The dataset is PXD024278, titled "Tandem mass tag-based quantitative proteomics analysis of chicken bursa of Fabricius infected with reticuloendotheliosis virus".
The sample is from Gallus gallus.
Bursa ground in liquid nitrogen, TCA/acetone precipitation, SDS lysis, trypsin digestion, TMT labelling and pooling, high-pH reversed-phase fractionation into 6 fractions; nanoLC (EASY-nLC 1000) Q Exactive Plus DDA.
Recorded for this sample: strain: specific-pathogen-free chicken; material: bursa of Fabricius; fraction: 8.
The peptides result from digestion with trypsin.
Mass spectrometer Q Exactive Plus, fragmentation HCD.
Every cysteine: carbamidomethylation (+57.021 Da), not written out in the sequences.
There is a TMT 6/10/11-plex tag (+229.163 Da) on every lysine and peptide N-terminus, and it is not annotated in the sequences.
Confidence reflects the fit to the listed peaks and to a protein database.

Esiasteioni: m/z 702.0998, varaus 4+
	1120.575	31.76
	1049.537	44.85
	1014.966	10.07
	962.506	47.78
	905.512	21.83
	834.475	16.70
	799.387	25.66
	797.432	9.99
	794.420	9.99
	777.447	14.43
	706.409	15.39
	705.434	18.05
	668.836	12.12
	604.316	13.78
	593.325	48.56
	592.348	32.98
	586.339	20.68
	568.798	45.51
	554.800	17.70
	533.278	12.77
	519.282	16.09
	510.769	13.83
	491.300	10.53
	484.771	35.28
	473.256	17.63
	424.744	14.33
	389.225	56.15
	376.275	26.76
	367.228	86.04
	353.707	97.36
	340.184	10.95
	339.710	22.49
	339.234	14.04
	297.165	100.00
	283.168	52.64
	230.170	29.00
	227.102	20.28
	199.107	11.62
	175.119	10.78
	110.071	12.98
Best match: HPELAASGSEPENHASPASNALSFR
Match probability: 90%
Calculated monoisotopic mass: 2804.3681 Da
Mass error: +0.7 ppm
Explained intensity: 63%
Bond coverage: 11 of 24
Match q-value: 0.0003
Observed mass: 2804.370 Da
Assigned peaks: b3 2+ (297.165) | b4 2+ (353.707) | b1 (367.228) | b5 2+ (389.225) | b3 (593.325) | y9 (962.506) | y10 (1049.537) | y11 (1120.575) | whole tag (230.170) | y15 2+ (799.387) | internal-PE (227.102) | b4 (706.409) | b5 (777.447) | b6 2+ (424.744) | a1 (339.234) | imm(H) (110.071) | internal-PE-CO (199.107) | internal-PEL (340.184) | y1 (175.119) | y20 2+ (1014.966) | y7 (794.420)